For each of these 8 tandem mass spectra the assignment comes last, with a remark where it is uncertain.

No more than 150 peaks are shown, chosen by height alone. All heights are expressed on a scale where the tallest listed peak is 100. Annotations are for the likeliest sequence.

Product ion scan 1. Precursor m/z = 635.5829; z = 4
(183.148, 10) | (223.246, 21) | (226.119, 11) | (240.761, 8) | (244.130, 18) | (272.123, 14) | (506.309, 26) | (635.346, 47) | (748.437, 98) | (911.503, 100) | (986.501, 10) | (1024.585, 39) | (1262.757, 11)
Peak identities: 506.31 [y4]; 748.44 [y6]; 911.50 [y7]; 1024.59 [y8]; 272.12 [b3]; 244.13 [a3]
Peptide call: DGVSPLESIKDMDKLYIEFALR (confidence 60%)

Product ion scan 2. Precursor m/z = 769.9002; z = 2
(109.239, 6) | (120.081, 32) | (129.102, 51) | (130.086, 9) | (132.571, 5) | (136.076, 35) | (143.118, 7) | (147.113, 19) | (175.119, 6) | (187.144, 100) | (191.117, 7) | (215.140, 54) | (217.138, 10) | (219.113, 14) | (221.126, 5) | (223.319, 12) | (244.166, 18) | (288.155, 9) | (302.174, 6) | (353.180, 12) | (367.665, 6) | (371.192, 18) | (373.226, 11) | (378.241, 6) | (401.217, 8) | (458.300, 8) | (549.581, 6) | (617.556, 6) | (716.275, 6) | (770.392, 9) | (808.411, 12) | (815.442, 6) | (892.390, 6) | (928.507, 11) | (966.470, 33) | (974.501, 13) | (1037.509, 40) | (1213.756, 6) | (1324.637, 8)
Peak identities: 147.11 [y1]; 808.41 [y7]; 966.47 [y9]; 1037.51 [y10]; 1324.64 [y13]; 215.14 [b2]; 302.17 [b3]; 129.10 [y1-H2O]; 130.09 [y1-NH3]; 815.44 [y8-CH4SO]; 371.19 [b4-H2O]; 187.14 [a2]; 288.16 [internal LSS]
Peptide call: TLSSIASAMNM(+15.99)IGVK (confidence 55%); else TLSSIASAM(+15.99)NMIGVK (confidence 30%)

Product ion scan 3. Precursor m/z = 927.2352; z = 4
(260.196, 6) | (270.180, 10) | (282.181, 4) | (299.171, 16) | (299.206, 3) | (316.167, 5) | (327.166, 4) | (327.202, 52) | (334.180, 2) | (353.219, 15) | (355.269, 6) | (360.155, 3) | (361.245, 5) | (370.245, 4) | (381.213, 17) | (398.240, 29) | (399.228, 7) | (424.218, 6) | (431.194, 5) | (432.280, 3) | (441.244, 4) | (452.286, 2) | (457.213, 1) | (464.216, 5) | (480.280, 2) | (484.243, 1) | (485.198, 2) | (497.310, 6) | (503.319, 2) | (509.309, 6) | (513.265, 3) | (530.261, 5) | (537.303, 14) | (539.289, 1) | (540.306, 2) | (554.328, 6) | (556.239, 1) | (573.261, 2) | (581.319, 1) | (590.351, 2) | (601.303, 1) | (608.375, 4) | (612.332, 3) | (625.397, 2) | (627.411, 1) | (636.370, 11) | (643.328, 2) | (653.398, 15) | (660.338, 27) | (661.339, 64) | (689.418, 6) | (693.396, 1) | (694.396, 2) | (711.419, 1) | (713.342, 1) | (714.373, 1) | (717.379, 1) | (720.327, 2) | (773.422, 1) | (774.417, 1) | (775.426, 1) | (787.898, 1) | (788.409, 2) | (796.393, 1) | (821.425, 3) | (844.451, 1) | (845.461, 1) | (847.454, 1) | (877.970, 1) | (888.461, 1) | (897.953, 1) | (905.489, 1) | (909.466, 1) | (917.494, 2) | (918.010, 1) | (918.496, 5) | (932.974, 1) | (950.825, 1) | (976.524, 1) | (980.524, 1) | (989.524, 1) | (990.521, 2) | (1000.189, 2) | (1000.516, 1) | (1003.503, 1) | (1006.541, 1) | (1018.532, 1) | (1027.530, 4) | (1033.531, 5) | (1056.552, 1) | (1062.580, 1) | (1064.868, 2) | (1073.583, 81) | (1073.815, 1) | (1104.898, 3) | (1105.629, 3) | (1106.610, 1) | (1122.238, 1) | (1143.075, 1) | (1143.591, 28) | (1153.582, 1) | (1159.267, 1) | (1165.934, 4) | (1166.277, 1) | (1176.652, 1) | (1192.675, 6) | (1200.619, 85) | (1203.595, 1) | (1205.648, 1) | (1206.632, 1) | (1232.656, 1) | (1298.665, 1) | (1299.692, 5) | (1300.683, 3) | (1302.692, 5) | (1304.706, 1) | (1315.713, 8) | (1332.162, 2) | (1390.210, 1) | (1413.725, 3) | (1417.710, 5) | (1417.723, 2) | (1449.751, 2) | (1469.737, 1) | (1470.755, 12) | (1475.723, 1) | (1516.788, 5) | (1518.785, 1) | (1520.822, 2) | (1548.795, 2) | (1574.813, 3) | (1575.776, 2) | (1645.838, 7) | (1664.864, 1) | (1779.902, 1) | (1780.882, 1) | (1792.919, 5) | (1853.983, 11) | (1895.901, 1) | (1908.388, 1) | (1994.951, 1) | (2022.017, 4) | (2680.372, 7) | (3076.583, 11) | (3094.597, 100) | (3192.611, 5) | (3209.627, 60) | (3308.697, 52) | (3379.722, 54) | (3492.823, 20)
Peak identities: 260.20 [y2]; 361.25 [y3]; 432.28 [y4]; 503.32 [y5]; 590.35 [y6]; 689.42 [y7]; 905.49 [y9]; 976.52 [y10]; 1073.58 [y11]; 537.30 [y11 2+]; 1315.71 [y13]; 1574.81 [y16]; 787.90 [y16 2+]; 1645.84 [y17]; 1792.92 [y18]; 2680.37 [y26]; 1390.21 [y27 2+]; 950.83 [y28 3+]; 3094.60 [y30]; 3209.63 [y31]; 3308.70 [y32]; 3379.72 [y33]; 3492.82 [y34]; 327.20 [b3]; 398.24 [b4]; 497.31 [b5]; 612.33 [b6]; 888.46 [y9-NH3]; 1056.55 [y11-NH3]; 1413.73 [y14-NH3]; 1332.16 [y26-NH3 2+]; 3076.58 [y30-H2O]; 3192.61 [y31-NH3]; 381.21 [b4-NH3]; 480.28 [b5-NH3]; 299.21 [a3]; 370.25 [a4]; 299.17 [internal NLA]; 316.17 [internal PFA]; 360.16 [internal DPF]; 431.19 [internal DPFA]; 484.24 [internal PATDV]
Peptide call: VNLAVDPFAVGQNRFTLAFAGSDNKPATDVSAATIK (confidence 99%)
Chemical formula: C165H261N45O52; Calculated monoisotopic mass: 3704.9162 Da

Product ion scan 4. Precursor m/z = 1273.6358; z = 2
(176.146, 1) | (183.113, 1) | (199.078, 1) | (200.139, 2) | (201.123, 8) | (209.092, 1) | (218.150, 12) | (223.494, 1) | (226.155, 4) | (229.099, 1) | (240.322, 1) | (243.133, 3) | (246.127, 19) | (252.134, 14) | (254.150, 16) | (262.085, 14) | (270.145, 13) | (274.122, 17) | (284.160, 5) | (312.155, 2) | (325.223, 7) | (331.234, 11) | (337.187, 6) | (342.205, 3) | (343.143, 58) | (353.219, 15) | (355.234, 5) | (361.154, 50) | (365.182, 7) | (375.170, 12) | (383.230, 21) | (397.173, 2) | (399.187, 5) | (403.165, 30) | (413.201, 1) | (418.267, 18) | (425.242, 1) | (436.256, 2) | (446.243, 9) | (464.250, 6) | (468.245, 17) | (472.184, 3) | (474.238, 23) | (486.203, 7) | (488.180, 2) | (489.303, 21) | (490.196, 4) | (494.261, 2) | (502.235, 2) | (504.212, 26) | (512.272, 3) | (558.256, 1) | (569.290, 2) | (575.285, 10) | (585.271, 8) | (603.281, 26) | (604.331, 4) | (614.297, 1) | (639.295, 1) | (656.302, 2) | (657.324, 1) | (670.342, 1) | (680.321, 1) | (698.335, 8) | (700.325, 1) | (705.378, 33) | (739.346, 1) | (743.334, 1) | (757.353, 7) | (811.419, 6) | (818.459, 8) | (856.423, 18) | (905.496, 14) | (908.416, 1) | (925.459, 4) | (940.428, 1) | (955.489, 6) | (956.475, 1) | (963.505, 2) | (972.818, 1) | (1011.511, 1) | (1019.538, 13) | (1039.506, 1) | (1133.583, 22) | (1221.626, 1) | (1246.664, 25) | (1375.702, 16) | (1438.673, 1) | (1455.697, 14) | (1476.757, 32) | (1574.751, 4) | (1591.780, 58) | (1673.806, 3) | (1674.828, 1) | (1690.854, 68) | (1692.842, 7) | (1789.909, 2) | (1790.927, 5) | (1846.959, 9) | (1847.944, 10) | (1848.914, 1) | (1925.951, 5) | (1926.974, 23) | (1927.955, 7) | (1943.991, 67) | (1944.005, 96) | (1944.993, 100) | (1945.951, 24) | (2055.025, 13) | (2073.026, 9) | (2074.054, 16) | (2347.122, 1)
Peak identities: 218.15 [y2]; 331.23 [y3]; 418.27 [y4]; 489.30 [y5]; 604.33 [y6]; 705.38 [y7]; 818.46 [y8]; 905.50 [y9]; 1019.54 [y10]; 1133.58 [y11]; 1246.66 [y12]; 1375.70 [y13]; 1476.76 [y14]; 1591.78 [y15]; 1690.85 [y16]; 1789.91 [y17]; 1846.96 [y18]; 1943.99 [y19]; 2073.03 [y20]; 201.12 [b2]; 361.15 [b3]; 474.24 [b4]; 603.28 [b5]; 700.33 [b6]; 757.35 [b7]; 856.42 [b8]; 955.49 [b9]; 200.14 [y2-H2O]; 1574.75 [y15-NH3]; 1673.81 [y16-NH3]; 1926.97 [y19-NH3]; 963.51 [y19-H2O 2+]; 2055.03 [y20-H2O]; 183.11 [b2-H2O]; 343.14 [b3-H2O]; 585.27 [b5-H2O]; 739.35 [b7-H2O]; 446.24 [a4]; 575.29 [a5]; 243.13 [internal IE]; 246.13 [internal C(+57.02)I-CO]; 254.15 [internal PGV]; 262.09 [internal TC(+57.02)]; 274.12 [internal C(+57.02)I]; 353.22 [internal PGVV]; 375.17 [internal TC(+57.02)I]; 403.17 [internal C(+57.02)IE]; 468.25 [internal PGVVD]; 504.21 [internal TC(+57.02)IE]; 569.29 [internal PGVVDT]; 1944.99 [y19 isotope]
Peptide call: VTC(+57.02)IEPGVVDTELNNSITDASLAK (confidence 99%)
Chemical formula: C107H180N28O41S; Calculated monoisotopic mass: 2545.2581 Da

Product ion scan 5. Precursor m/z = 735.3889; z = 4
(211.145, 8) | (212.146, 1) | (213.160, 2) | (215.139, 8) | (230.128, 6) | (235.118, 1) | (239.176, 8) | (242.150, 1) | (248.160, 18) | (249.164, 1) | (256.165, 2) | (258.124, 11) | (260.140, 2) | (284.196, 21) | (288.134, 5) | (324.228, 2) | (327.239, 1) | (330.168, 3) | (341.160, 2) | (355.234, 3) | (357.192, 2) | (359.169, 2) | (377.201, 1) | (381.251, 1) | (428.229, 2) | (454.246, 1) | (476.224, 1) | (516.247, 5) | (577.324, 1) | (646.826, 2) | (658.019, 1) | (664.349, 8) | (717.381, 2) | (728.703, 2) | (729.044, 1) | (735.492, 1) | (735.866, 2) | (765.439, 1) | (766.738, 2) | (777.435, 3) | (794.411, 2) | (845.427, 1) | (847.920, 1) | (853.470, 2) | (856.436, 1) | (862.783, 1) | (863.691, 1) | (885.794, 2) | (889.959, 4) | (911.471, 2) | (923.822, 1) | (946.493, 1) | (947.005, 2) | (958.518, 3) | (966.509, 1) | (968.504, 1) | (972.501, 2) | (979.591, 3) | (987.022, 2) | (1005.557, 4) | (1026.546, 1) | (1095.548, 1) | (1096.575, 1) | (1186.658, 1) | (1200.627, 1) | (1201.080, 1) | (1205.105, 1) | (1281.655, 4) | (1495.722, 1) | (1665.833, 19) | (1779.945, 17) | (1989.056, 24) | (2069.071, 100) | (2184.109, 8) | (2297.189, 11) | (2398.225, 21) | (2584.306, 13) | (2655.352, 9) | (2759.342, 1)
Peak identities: 248.16 [y2]; 377.20 [y3]; 577.32 [y5]; 664.35 [y6]; 777.44 [y7]; 1005.56 [y9]; 853.47 [y15 2+]; 658.02 [y17 3+]; 2069.07 [y18]; 2184.11 [y19]; 728.70 [y19 3+]; 2297.19 [y20]; 2398.23 [y21]; 2584.31 [y22]; 2655.35 [y23]; 885.79 [y23 3+]; 284.20 [b3]; 355.23 [b4]; 1281.66 [b23 2+]; 327.24 [a4]; 215.14 [internal TL]; 230.13 [internal AW-CO]; 235.12 [internal PH]; 256.17 [internal AIA]; 258.12 [internal AW]; 260.14 [internal WT-CO]; 288.13 [internal WT]; 330.17 [internal TLD]; 341.16 [internal AWT-H2O]; 359.17 [internal AWT]; 516.25 [internal WTLD]; 249.16 [y2 isotope]; 729.04 [y19 3+ isotope]
Peptide call: VAIAWTLDPHEMRGDKIDLLSSLETK (confidence 99%)
Chemical formula: C130H212N34O41S; Calculated monoisotopic mass: 2937.5270 Da

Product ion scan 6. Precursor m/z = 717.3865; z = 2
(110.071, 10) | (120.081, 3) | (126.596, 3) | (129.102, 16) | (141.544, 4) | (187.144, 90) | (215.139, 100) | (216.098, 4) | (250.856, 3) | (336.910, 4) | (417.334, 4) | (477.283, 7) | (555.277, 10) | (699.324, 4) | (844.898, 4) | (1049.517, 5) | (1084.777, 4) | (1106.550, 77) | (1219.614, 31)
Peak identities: 477.28 [y4]; 1049.52 [y10]; 1106.55 [y11]; 1219.61 [y12]; 215.14 [b2]; 129.10 [y1-H2O]; 187.14 [a2]
Peptide call: TLIGGGDTLEAMKK (confidence 90%)
Chemical formula: C61H108N16O21S; Calculated monoisotopic mass: 1432.7596 Da

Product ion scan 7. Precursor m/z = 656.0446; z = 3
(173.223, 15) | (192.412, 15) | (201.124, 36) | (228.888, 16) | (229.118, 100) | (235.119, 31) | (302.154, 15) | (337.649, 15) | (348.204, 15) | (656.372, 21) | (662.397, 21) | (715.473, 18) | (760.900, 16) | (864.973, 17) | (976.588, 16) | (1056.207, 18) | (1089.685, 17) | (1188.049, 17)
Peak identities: 976.59 [y8]; 1089.69 [y9]; 662.40 [y11 2+]; 229.12 [b2]; 201.12 [a2]; 235.12 [internal PH]; 302.15 [internal LGM]; 348.20 [internal IPH]
Peptide call: VELGMIPHILDTIIFVR (confidence 90%)
Chemical formula: C92H152N22O23S; Calculated monoisotopic mass: 1965.1121 Da

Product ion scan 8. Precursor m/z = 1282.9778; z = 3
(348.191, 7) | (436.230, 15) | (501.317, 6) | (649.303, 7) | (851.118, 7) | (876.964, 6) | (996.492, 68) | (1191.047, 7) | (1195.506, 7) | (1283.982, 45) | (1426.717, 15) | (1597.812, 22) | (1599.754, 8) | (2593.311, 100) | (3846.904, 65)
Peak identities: 436.23 [y3]; 996.49 [y9]; 2593.31 [y24]; 1426.72 [y26 2+]; 348.19 [b3]; 649.30 [b6-H2O]; 3846.90 [prec]
Peptide call: SLFFGDLSQMKPGTAEGFTEIRLPLDGFAGIDNFR (confidence 60%)

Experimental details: The sample was taken from Nitrososphaera viennensis EN76. Biomass filtered, bead-beating lysis, TRIzol protein extraction, methanol/acetone wash, in-solution Lys-C/trypsin digestion, desalting; 0.5 µg peptides on EASY-Spray C18, label-free DDA HCD on Q Exactive Plus. Digestion protease: trypsin. MS instrument: Q Exactive Plus. Note that fragments of known charge are reported as if singly charged.